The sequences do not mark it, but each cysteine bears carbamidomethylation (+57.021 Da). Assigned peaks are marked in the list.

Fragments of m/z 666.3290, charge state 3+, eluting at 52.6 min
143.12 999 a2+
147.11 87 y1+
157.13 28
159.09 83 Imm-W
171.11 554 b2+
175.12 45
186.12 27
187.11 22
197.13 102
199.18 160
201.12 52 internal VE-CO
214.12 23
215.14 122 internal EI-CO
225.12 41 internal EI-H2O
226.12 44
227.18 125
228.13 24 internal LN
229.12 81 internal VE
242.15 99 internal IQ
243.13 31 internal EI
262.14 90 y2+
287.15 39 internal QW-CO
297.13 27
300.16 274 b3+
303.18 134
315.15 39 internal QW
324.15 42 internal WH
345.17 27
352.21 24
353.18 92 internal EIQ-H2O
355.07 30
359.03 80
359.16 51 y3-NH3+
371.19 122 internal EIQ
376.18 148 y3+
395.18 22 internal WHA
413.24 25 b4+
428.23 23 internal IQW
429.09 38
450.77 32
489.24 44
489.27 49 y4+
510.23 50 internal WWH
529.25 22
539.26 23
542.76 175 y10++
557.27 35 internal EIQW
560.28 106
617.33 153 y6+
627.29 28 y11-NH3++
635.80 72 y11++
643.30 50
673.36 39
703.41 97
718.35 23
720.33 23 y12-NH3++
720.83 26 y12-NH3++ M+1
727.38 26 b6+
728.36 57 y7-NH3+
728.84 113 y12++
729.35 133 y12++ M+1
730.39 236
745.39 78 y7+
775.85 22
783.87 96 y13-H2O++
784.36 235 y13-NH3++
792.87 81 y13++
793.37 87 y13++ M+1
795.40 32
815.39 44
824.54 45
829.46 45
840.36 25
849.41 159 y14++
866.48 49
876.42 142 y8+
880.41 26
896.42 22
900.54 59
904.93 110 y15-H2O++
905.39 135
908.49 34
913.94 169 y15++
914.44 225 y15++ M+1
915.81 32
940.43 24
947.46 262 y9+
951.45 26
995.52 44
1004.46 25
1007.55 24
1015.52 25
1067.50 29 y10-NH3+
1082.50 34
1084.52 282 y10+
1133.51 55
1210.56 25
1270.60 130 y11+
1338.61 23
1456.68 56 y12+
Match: AVEIQWWHAMQGALNDK
How sure: confident, 99%
Other possibilities: n/a
Modifications: none
Formula: C90H133N25O25S
Calculated monoisotopic mass: 1995.9625 Da
Precursor error: +1.3 ppm
Bonds covered: 14 of 16
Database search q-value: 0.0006
Protein match: sn-glycerol-3-phosphate-binding periplasmic protein UgpB (ugpB, Q0K995)
Neutral mass: 1995.965 Da

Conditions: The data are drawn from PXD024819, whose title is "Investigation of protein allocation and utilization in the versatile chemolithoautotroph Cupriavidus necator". Species of origin: Cupriavidus necator H16. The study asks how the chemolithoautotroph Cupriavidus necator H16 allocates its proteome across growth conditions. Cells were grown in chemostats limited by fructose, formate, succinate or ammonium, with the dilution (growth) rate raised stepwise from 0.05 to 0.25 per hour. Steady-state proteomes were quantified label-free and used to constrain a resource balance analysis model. Experimental condition: strain: H16 (DSM 428); genome: GCA_000009285.2; material: whole cells; setting: chemostat steady state; medium: minimal medium, ammonium limitation (fructose carbon source); dilution rate: 0.25 per hour. Enzyme used for proteolysis: trypsin. Setup: Q Exactive HF, HCD.